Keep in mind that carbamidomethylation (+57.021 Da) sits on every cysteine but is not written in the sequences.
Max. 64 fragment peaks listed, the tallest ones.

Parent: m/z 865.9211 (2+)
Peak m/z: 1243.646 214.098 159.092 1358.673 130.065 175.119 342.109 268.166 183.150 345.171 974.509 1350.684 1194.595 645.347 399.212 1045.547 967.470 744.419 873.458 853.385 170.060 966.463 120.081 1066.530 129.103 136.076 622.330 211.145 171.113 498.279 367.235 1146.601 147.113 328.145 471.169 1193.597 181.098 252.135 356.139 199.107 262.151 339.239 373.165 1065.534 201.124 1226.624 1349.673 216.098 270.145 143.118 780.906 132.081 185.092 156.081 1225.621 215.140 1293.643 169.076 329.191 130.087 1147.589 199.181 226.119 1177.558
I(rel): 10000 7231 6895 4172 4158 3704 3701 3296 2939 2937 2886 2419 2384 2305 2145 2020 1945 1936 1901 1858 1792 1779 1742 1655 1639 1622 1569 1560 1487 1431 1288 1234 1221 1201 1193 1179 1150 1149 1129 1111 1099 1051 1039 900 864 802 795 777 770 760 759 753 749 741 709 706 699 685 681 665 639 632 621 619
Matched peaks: 175.119 y1 +R | 262.151 y2 +S | 399.212 y3 +H | 498.279 y4 +V | 645.347 y5 +F | 744.419 y6 +V | 873.458 y7 +E | 974.509 y8 +T | 1045.547 y9 +A | 1146.601 y10 +T | 1243.646 y11 +P | 622.330 y11 2+ | 1358.673 y12 +D | 373.165 b2 +WW | 1225.621 y11-H2O | 1226.624 y11-NH3 | 345.171 a2 | 181.098 int. PT-H2O | 199.107 int. PT | 252.135 int. PTA-H2O | 270.145 int. PTA | 120.081 imm. F | 159.092 imm. W
Call: WWDPTATEVFVHSR (confidence 99%)
Elemental formula: C81H111N21O22
Calculated monoisotopic mass: 1729.8213 Da
Cleavages seen: 12 of 13
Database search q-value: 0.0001
Source protein: NADH dehydrogenase [ubiquinone] 1 alpha subcomplex subunit 13 (ndua-13, O44955)
Residues: 123-136
Taxon: Caenorhabditis elegans
Stretches of unproven order: none
Probable co-eluting peptide: GLPLGVQVIGNQYTDR, 2+, precursor 865.47. Ions: 171.113 b2 | 268.166 b3 | 853.385 y7 | 966.463 y8 | 1065.534 y9 | 1193.597 y10

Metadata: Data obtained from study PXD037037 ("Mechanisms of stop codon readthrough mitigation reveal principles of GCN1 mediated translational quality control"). The study's record names Caenorhabditis elegans and Homo sapiens. Proteolysis was carried out with trypsin. Acquisition details: instrument Q Exactive HF, fragmentation HCD.